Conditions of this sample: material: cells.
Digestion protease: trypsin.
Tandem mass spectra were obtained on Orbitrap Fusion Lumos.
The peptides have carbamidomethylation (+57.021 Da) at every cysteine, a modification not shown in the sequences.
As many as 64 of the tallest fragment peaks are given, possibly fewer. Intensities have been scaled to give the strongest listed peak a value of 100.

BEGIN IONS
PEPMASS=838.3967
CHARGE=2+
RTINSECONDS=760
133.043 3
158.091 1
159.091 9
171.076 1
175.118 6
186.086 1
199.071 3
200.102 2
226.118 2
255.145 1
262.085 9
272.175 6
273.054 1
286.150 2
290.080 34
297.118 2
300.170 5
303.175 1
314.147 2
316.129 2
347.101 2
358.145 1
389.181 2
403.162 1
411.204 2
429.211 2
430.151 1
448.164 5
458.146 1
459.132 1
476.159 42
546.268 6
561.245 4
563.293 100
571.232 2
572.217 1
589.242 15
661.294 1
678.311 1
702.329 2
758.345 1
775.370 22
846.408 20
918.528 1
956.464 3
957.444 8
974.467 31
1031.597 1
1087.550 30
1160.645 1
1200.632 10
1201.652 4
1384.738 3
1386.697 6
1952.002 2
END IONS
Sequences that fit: {"CEWLIQAPDPYQR": "very high"}
Modifications: only the fixed ones | Molecular formula: C75H110N20O22S | Calculated monoisotopic mass: 1674.7824 Da | Error: -2.1 ppm | Matched intensity: 90% | Observed mass: 1674.779 Da
What each peak is:
563.29 y4
476.16 b3
290.08 b2
974.47 y8
1087.55 y9
775.37 y6
846.41 y7
589.24 b4
1200.63 y10
159.09 immonium W
262.09 a2
957.44 y8-NH3
175.12 y1
272.18 int. WL-CO
546.27 y4-NH3
448.16 a3
300.17 int. WL
561.25 a4
956.46 y8-H2O
133.04 a1
702.33 b5
389.18 int. PYQ
286.15 y2-NH3
429.21 int. EWL
571.23 b4-H2O
316.13 int. EW
411.20 int. EWL-H2O
758.35 y6-NH3
661.29 y5-NH3
458.15 b3-H2O
303.18 y2
158.09 y1-NH3
Probable co-eluting peptide: AQNAIAGEGM(ox)GISHELITLEISSR/3 at m/z 838.43, with b2 200.10, b3 314.15, y8 918.53, y10 1160.65, y12 1384.74